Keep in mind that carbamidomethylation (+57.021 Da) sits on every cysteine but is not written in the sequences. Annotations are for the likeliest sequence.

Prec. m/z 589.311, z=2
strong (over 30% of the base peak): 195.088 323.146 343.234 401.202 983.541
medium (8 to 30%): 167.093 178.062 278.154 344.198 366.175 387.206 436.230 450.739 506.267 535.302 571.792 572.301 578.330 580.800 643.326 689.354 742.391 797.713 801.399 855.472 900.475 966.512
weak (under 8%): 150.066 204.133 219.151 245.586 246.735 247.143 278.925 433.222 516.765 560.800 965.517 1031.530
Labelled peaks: 167.093 a2, 195.088 b2, 278.154 y2, 323.146 b3, 366.175 int VHE, 401.202 b7^2, 436.230 b4, 450.739 b8^2, 506.267 y4, 535.302 b5, 560.800 y9^2, 580.800 precursor-NH3^2, 643.326 y5, 742.391 y6, 801.399 b7, 855.472 y7, 900.475 b8, 965.517 y8-H2O, 966.512 y8-NH3, 983.541 y8
Best candidate: GHQIVHEVMK - 0.99
Mods: none | Elemental formula: C51H84N16O14S | Calculated mass: 1176.6074 Da | Taxon: Aquifex aeolicus | Neutral mass: 1176.607 Da | Residues the ladder does not order: M9-K10

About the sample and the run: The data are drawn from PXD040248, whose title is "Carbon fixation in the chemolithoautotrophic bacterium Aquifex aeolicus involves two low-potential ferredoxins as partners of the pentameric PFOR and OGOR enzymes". Species: Aquifex aeolicus. Proteins were proteolysed with trypsin. MS2 spectra: HCD, acquired on Q Exactive.